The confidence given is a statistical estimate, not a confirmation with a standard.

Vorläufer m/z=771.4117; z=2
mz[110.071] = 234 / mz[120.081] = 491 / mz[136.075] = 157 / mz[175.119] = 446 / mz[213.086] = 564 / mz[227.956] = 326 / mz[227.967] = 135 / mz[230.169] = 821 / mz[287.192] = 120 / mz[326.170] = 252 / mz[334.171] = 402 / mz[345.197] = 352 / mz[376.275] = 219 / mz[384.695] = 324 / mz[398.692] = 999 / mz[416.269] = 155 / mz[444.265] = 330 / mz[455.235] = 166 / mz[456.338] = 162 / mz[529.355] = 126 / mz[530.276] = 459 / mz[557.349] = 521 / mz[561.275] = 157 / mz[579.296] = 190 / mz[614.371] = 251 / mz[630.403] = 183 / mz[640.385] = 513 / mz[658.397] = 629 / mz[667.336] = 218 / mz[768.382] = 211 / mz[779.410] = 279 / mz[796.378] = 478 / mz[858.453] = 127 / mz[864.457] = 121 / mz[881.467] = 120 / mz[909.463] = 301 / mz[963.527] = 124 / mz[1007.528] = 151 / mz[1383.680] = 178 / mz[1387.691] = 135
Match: [+229.1629]-GYEVTVENFVR (99%)
Chemical formula: C67[13C]4H109N16[15N]O21; Share of listed intensity explained: 24%; Bonds covered: 6 of 10; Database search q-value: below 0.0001; Protein match: Putative GPI-anchor transamidase (PIG-K, Q8T4E1); Species: Drosophila melanogaster; Residues the ladder does not order: Y2-E3, V6-E7, N8-V10
Ions assigned:
120.081: immonium F
136.075: immonium Y
175.119: y1
230.169: whole tag
287.192: b1
579.296: b3
779.410: b5
864.457: y7
963.527: y8
1007.528: b7

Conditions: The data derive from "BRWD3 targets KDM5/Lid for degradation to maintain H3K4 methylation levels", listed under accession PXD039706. Organism(s): Drosophila melanogaster. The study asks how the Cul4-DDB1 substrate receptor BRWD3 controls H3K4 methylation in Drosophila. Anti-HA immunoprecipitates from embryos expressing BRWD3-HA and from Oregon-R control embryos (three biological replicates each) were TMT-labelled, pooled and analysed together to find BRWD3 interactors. The sample: material: embryos; time: 18-24 h after egg laying; extract: anti-HA immunoprecipitation; mixed conditions: BRWD3-HA IP and Oregon-R control IP, 3 replicates each. The protease here was trypsin. Recorded with HCD fragmentation (instrument: Orbitrap Fusion).